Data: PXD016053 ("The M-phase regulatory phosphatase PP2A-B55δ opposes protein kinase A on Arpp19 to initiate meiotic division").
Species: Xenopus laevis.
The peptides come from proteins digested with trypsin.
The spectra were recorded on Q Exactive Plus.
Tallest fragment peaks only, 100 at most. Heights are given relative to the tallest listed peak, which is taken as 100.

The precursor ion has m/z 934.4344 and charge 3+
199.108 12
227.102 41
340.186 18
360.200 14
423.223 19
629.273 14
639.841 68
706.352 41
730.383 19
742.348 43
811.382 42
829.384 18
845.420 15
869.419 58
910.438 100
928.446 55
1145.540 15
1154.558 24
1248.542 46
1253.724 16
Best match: AYHEQLSVPEITNACFEYSNQMVK
Probability correct: 90%
Mods: none | Theoretical neutral mass: 2800.2837 Da | Error: -0.8 ppm | Explained intensity: 80% | Order not fixed by the main ion series: A1-Q5, P9-E10, I11-A14, F16-E17, S19-K24
Peak labels: 199.108 -> internal-PE-CO, 227.102 -> internal-PE, 340.186 -> internal-PEI, 360.200 -> y3-NH3, 629.273 -> b5, 706.352 -> y6, 742.348 -> b6, 811.382 -> b7-H2O, 829.384 -> b7, 869.419 -> y7, 910.438 -> b8-H2O, 928.446 -> b8, 1145.540 -> y9, 1154.558 -> b10, 1248.542 -> y10